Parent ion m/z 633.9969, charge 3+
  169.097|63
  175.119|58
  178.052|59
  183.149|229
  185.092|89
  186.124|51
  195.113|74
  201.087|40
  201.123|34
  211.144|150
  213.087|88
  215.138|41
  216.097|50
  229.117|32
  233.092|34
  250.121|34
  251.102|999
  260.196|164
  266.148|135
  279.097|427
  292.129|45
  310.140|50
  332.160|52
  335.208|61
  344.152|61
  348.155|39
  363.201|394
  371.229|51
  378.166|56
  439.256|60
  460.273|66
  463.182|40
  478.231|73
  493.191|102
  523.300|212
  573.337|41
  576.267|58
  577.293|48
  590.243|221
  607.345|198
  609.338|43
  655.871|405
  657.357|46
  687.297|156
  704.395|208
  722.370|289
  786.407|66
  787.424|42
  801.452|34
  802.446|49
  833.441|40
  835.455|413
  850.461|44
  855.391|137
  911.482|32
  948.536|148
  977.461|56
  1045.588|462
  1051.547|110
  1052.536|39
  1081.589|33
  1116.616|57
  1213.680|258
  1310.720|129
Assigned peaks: 260.196: y2; 460.273: y4; 607.345: y5; 722.370: y6; 835.455: y7; 948.536: y8; 1045.588: y9; 523.300: y9++; 1116.616: y10; 1213.680: y11; 1310.720: y12; 655.871: y12++; 704.395: y13++; 279.097: b2; 378.166: b3; 493.191: b4; 590.243: b5; 687.297: b6; 855.391: b8; 371.229: y3-H2O; 802.446: y15-H2O++; 251.102: a2; 169.097: int(PA); 183.149: int(PL-CO); 185.092: int(DP-CO); 195.113: int(PP); 201.087: int(AE); 201.123: int(LD-CO); 211.144: int(PL); 213.087: int(DP); 229.117: int(LD); 266.148: int(PPA); 310.140: int(DPP); 348.155: int(FAE); 363.201: int(PPPA); 439.256: int(PLLD); 463.182: int(DFAE); 573.337: int(PPPAPL); 657.357: int(PLLDFA)
Plausible peptides:
- DYVDPPPAPLLDFAELK	near certain, 99%
Chemical formula: C90H134N18O27; Precursor mass error: +1.2 ppm; Matched intensity: 84%; Cleavages seen: 13 of 16; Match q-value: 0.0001; Neutral mass: 1898.969 Da; Order not fixed by the main ion series: D1-Y2, A14-E15, L16-K17

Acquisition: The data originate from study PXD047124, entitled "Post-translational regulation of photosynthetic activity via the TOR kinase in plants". organism=Nicotiana benthamiana. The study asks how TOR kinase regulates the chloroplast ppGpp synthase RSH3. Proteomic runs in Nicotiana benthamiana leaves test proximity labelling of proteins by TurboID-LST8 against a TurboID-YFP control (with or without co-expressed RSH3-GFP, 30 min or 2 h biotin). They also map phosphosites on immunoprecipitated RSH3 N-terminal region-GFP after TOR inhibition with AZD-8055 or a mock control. Sample details: material: leaf; treatment: biotin labelling; extract: streptavidin enrichment of biotinylated proteins. The protein sample was treated with trypsin for digestion. Setup: Q Exactive, HCD.